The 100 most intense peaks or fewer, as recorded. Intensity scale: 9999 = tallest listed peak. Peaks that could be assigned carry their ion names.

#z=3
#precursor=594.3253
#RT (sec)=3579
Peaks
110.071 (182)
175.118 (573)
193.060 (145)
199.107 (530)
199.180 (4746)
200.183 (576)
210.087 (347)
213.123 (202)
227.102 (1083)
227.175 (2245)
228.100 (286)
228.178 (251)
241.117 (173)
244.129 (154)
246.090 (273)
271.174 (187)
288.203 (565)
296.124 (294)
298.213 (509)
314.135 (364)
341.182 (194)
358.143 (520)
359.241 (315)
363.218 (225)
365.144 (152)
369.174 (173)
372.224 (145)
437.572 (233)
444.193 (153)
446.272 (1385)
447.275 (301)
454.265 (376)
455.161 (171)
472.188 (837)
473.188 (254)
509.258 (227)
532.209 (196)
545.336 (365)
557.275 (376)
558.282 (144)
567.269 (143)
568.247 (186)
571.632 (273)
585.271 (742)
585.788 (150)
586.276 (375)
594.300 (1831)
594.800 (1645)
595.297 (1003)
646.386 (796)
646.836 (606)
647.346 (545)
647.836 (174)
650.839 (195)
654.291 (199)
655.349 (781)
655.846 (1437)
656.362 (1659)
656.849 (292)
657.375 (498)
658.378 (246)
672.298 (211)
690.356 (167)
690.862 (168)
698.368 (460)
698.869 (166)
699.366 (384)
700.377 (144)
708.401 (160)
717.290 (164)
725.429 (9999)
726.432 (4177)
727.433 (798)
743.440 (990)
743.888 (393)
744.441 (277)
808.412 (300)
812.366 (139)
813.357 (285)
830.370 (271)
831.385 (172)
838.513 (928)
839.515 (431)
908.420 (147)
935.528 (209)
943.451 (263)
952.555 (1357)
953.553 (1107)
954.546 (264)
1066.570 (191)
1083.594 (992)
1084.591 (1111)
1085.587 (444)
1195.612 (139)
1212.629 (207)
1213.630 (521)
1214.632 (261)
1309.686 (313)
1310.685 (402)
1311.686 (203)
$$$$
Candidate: unknown

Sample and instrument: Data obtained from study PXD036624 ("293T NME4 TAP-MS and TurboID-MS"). The sample was sourced from Homo sapiens. Sample conditions: strain: HEK293T; material: cells; treatment: bait: NME4. Cleaved with trypsin. Spectra were recorded on Q Exactive HF using HCD fragmentation.